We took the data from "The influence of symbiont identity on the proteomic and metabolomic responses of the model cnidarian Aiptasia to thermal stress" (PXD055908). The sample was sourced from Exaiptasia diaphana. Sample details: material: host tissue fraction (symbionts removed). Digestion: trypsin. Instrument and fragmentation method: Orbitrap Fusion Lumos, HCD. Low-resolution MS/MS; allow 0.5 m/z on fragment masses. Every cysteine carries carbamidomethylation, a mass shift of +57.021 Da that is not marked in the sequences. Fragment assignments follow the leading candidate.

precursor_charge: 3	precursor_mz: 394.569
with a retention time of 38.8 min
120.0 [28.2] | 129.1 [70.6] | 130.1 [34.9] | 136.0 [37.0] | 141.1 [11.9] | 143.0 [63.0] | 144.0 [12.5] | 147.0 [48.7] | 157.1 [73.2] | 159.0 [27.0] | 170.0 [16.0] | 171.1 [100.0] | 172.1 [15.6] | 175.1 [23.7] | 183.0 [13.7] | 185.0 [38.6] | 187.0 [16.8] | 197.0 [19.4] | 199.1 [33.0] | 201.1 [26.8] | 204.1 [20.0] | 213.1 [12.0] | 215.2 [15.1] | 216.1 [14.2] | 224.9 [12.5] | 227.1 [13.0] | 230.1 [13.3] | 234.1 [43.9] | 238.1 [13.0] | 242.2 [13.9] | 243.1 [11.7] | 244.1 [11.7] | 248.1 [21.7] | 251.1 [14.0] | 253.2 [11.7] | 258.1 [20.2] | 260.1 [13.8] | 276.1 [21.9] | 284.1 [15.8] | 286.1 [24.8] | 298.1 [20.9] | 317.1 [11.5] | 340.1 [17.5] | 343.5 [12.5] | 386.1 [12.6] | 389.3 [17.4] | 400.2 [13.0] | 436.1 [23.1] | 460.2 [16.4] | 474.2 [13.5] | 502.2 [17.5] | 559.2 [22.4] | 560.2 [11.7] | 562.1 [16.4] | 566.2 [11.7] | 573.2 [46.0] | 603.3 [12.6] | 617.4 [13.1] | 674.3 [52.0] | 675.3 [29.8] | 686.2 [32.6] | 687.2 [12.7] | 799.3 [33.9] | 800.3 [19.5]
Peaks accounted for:
147.0: y1
234.1: y2
436.1: y4
573.2: y5
686.2: y6
799.3: y7
400.2: y7(2+)
199.1: b2
129.1: y1-H2O
171.1: a2
687.2: y6+i
800.3: y7+i
Candidates:
#1 VVAILLHSDSK (confidence 0.99)
Modifications: none
Molecular formula: C53H92N14O16
Theoretical neutral mass: 1180.6816 Da
Intensity explained: 31%
Bond coverage: 7 of 10
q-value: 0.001
Stretches of unproven order: A3-I4, S8-D9